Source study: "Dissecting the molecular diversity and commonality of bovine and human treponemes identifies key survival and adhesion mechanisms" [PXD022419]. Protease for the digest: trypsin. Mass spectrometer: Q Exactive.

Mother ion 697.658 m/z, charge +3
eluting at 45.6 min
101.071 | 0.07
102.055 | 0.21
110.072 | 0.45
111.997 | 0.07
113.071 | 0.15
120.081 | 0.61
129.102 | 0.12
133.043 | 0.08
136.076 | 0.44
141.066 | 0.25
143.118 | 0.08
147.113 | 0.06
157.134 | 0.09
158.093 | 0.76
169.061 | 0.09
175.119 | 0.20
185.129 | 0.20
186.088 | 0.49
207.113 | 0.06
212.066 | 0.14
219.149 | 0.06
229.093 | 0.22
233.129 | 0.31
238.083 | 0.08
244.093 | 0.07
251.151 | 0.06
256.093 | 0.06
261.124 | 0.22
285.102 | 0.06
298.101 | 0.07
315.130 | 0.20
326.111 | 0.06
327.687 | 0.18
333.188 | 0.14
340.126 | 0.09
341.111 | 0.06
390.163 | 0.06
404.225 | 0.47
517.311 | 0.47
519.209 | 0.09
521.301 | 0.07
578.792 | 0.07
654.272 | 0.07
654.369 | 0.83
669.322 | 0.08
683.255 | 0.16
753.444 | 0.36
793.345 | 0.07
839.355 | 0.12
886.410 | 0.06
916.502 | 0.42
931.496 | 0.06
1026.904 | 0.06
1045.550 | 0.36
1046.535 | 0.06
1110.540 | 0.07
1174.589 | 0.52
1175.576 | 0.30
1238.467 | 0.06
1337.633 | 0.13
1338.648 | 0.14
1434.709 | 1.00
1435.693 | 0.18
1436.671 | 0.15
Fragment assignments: 1434.709 -> y_12+, 654.369 -> y_6+, 158.093 -> a_2+, 1174.589 -> y_10+, 186.088 -> b_2+, 404.225 -> y_4+, 517.311 -> y_5+, 110.072 -> immonium H, 136.076 -> immonium Y, 916.502 -> y_8+, 1045.550 -> y_9+, 753.444 -> y_7+, 233.129 -> int PY-CO, 229.093 -> int NN, 261.124 -> int PY, 102.055 -> immonium E, 175.119 -> y_1+, 185.129 -> int LA, 315.130 -> b_3+, 327.687 -> y_6++, 333.188 -> y_3+, 519.209 -> int PYEE, 169.061 -> b_2-NH3+, 157.134 -> int LA-CO, 669.322 -> y_11++, 298.101 -> b_3-NH3+, 578.792 -> y_10-H2O++, 244.093 -> int EN, 251.151 -> int HL
Possible sequences: {"NAENNNPYEEYVHLAASR": "99%"}
Modified residues: none | Molecular formula: C89H131N27O32 | Explained intensity: 70% | Bonds covered: 13 of 17 | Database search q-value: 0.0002 | Protein match: Lipoprotein (TPE_2719, S6A5A2) | Protein positions: 110-127 | Stretches of unproven order: N1-A2, A16-S17